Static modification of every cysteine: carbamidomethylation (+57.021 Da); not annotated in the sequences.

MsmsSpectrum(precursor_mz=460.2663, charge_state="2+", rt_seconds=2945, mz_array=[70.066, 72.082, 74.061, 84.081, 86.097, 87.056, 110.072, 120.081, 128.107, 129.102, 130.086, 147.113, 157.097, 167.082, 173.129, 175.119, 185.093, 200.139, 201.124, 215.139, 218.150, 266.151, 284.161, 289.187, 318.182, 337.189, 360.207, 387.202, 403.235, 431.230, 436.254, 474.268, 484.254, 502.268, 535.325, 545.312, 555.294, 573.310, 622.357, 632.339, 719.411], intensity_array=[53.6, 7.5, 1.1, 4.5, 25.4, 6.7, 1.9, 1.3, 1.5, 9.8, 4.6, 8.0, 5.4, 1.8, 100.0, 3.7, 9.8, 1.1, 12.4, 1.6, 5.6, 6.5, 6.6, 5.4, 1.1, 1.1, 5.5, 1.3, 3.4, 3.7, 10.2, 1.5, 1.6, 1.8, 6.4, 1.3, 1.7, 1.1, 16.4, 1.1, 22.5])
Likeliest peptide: SLPSVFAAK
Reliability: 0.99
Theoretical neutral mass: 918.5175 Da
Explained intensity: 92%
Bonds covered: 7 of 8
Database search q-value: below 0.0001
Annotation: 70.066 Imm-P; 72.082 Imm-V; 84.081 Imm-K-NH3; 86.097 Imm-L/I; 120.081 Imm-F; 129.102 y1-H2O; 130.086 y1-NH3; 147.113 y1; 157.097 internal PS-CO; 167.082 internal PS-H2O; 173.129 a2; 185.093 internal PS; 200.139 y2-H2O; 201.124 b2; 218.150 y2; 266.151 internal PSV-H2O; 284.161 internal PSV; 289.187 y3; 318.182 internal VFA; 360.207 y7++; 431.230 internal PSVF; 436.254 y4; 502.268 internal PSVFA; 535.325 y5; 622.357 y6; 719.411 y7

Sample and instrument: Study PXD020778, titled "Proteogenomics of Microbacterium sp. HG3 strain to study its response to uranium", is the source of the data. Species of origin: Microbacterium sp. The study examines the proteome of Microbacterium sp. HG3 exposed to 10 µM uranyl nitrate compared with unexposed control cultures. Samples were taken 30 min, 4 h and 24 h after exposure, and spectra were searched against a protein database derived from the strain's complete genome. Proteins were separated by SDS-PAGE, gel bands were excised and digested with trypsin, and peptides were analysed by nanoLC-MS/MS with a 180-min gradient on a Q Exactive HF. Sample details: strain: HG3. The peptides come from proteins digested with trypsin. Measured on Q Exactive HF.